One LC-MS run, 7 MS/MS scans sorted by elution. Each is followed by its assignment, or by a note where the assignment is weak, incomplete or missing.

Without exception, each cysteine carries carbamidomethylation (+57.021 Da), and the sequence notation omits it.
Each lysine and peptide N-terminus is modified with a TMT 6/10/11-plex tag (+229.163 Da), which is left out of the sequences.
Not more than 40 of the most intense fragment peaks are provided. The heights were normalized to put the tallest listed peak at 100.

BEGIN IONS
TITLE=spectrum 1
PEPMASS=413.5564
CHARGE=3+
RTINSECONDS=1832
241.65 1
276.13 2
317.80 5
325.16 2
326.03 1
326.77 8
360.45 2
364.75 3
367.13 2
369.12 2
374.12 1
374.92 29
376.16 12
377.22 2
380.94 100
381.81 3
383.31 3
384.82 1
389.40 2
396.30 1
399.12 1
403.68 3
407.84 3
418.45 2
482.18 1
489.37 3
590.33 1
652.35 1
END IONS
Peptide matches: {"GPST[+79.9663]PGGK": "possible, 60%", "GPS[+79.9663]TPGGK": "unlikely, 30%"}
Identified fragments (best match): 374.92 (b5^2); 403.68 (b6^2 +G); 317.80 (b4-H2O^2); 383.31 (b7-H3PO4^2); 380.94 (prec-H3PO4^3); 407.84 (prec-H2O^3)

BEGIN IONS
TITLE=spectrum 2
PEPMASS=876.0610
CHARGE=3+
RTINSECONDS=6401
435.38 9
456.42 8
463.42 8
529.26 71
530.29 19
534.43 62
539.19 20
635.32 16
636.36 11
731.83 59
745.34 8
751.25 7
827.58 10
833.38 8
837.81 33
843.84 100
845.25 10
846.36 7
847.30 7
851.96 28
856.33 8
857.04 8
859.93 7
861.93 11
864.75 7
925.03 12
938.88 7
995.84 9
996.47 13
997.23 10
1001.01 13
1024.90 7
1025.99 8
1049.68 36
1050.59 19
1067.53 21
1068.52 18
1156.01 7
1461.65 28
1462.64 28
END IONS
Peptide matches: {"SPDPERSS[+79.9663]PPMLSADDAEYPR": "likely, 70%", "SPDPERS[+79.9663]SPPMLSADDAEYPR": "unlikely, 10%", "SPDPERSSPPMLS[+79.9663]ADDAEYPR": "unlikely, 10%"}
Identified fragments (best match): 435.38 (y3 +YPR); 635.32 (y5 +AE); 1461.65 (y13); 731.83 (y13^2); 1001.01 (y17^2); 1049.68 (y18^2 +P); 529.26 (b3 +SPD); 456.42 (b6^2 +PER); 938.88 (b15^2); 996.47 (b16^2 +D); 847.30 (y7-H2O); 1067.53 (b8-H3PO4); 534.43 (b8-H3PO4^2); 843.84 (prec-H3PO4^3); 530.29 (b3 isotope); 1068.52 (b8-H3PO4 isotope)

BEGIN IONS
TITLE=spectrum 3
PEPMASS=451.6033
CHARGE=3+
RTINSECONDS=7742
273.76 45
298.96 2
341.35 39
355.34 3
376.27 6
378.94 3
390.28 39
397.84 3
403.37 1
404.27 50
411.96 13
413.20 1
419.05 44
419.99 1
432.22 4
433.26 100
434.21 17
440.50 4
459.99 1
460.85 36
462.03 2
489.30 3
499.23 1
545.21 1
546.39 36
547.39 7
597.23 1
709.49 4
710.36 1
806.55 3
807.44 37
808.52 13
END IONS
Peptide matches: {"SLS[+79.9663]PIIGK": "probable, 90%", "S[+79.9663]LSPIIGK": "unlikely, 10%"}
Identified fragments (best match): 376.27 (y1 +K); 433.26 (y2 +G); 546.39 (y3 +I); 273.76 (y3^2); 378.94 (y5^2 +PI); 807.44 (b5); 404.27 (b5^2); 460.85 (b6^2 +I); 489.30 (b7^2 +G); 709.49 (b5-H3PO4); 355.34 (b5-H3PO4^2); 411.96 (b6-H3PO4^2); 440.50 (b7-H3PO4^2); 419.05 (prec-H3PO4^3); 434.21 (y2 isotope); 547.39 (y3 isotope); 710.36 (b5-H3PO4 isotope); 808.52 (b5 isotope)

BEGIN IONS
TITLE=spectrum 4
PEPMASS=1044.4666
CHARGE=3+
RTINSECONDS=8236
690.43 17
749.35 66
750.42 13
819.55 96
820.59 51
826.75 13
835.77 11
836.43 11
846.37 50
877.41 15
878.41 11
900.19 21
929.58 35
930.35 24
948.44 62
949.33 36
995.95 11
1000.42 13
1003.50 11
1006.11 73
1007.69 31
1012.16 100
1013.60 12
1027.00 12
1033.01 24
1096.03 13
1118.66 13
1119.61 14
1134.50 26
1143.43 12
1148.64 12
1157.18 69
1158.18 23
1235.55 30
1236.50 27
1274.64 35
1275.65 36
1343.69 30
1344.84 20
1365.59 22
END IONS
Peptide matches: {"ALYLEPSDGVS[+79.9663]PTQETGEAQSQDDER": "possible, 60%", "ALYLEPSDGVSPT[+79.9663]QETGEAQSQDDER": "unlikely, 25%"}
Identified fragments (best match): 749.35 (y6); 877.41 (y7 +Q); 948.44 (y8 +A); 1134.50 (y10 +GE); 1235.55 (y11 +T); 929.58 (y16^2); 1007.69 (y18^2 +GV); 1157.18 (y21^2 +PSD); 690.43 (b4); 819.55 (b5 +E); 1003.50 (b7 +PS); 1118.66 (b8 +D); 1274.64 (b10 +GV); 1343.69 (b11-H3PO4); 835.77 (b14-H3PO4^2); 900.19 (b15-H3PO4^2); 1143.43 (b20-H3PO4^2); 1365.59 (b24-H3PO4^2); 1012.16 (prec-H3PO4^3); 750.42 (y6 isotope); 878.41 (y7 isotope); 949.33 (y8 isotope); 1236.50 (y11 isotope); 1344.84 (b11-H3PO4 isotope)

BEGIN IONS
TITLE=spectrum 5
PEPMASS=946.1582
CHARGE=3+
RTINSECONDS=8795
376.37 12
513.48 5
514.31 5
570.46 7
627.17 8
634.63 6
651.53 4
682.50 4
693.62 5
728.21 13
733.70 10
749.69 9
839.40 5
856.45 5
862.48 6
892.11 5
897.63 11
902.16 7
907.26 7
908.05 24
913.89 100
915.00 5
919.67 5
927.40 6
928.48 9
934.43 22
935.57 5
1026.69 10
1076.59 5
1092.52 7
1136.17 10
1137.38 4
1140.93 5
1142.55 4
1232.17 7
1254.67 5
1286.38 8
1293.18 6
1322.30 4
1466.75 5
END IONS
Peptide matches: {"SLGS[+79.9663]LSQGSANATVLDVAQTGGHK": "unlikely, 25%", "SLGSLSQGS[+79.9663]ANATVLDVAQTGGHK": "unlikely, 20%", "SLGSLS[+79.9663]QGSANATVLDVAQTGGHK": "unlikely, 20%", "S[+79.9663]LGSLSQGSANATVLDVAQTGGHK": "unlikely, 15%"}
Identified fragments (best match): 376.37 (y1 +K); 513.48 (y2 +H); 570.46 (y3 +G); 627.17 (y4 +G); 856.45 (y6 +QT); 927.40 (y7 +A); 1026.69 (y8 +V); 1254.67 (y10 +LD); 928.48 (y17^2); 693.62 (b13-H3PO4^2); 728.21 (y12^2 or y5); 913.89 (prec-H3PO4^3)

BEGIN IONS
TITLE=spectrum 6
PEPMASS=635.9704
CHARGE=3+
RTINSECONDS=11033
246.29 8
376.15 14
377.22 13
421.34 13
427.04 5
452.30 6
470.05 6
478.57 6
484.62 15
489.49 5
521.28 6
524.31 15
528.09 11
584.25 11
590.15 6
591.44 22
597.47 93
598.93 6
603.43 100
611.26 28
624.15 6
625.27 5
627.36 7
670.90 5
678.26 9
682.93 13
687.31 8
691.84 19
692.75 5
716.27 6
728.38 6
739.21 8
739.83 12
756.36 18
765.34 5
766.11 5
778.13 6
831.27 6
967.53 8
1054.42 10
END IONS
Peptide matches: {"DLNSS[+79.9663]IDLQSFMAR": "likely, 70%", "DLNS[+79.9663]SIDLQSFMAR": "unlikely, 30%"}
Identified fragments (best match): 246.29 (y2 +AR); 524.31 (y4 +FM); 611.26 (y5 +S); 739.21 (y6 +Q); 427.04 (y7^2 +L); 967.53 (y8 +D); 484.62 (y8^2); 1054.42 (b7); 528.09 (b7^2); 584.25 (b8^2 +L); 691.84 (b10^2 +QS); 765.34 (b11^2 +F); 728.38 (b5-H3PO4); 421.34 (b6-H3PO4^2); 682.93 (b10-H2O^2); 756.36 (b11-H2O^2); 603.43 (prec-H3PO4^3)

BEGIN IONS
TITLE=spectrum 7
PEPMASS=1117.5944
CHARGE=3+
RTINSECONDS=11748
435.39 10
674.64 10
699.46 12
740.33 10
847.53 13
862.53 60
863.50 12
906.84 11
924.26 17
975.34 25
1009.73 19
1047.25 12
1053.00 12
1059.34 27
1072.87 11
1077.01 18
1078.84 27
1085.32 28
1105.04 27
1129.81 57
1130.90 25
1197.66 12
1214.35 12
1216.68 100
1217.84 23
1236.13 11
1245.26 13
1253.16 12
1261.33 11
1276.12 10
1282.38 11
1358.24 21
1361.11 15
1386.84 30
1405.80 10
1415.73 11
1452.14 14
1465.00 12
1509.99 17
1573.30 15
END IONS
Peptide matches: {"VSAS[+79.9663]PPPVTASTPAQFTSVSPAVPEFLK": "unlikely, 35%", "VSASPPPVTAST[+79.9663]PAQFTSVSPAVPEFLK": "unlikely, 10%", "VS[+79.9663]ASPPPVTASTPAQFTSVSPAVPEFLK": "unlikely, 5%"}
Identified fragments (best match): 862.53 (y5); 1129.81 (y8 +PAV); 975.34 (b17^2); 1245.26 (b23^2); 1358.24 (b25^2 +PE); 847.53 (b7-H3PO4); 1386.84 (b12-H2O); 1009.73 (b18-H2O^2); 1236.13 (b23-H2O^2); 1059.34 (b19-H2O^2 or y18-H2O^2); 1216.68 (y9 or b10); 1085.32 (prec-H3PO4^3); 863.50 (y5 isotope); 1130.90 (y8 isotope)

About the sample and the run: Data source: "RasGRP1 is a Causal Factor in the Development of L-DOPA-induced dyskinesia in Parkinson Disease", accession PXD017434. Sampled organism(s): Mus musculus. The study asks how striatal RasGRP1 contributes to L-DOPA-induced dyskinesia in a 6-hydroxydopamine lesioned mouse model of Parkinson disease. Striatum from wild type and RasGRP1 knockout mice treated with L-DOPA was analysed by TMT-labelled phosphoproteomics, with both genotypes multiplexed in each plex. The sample: material: striatum; treatment: L-DOPA; extract: phosphopeptide enrichment (Fe-NTA). The peptides result from digestion with trypsin. Mass spectrometer: Orbitrap Fusion. Fragmentation method: CID. Fragment masses are of low resolution, good to about 0.5 m/z.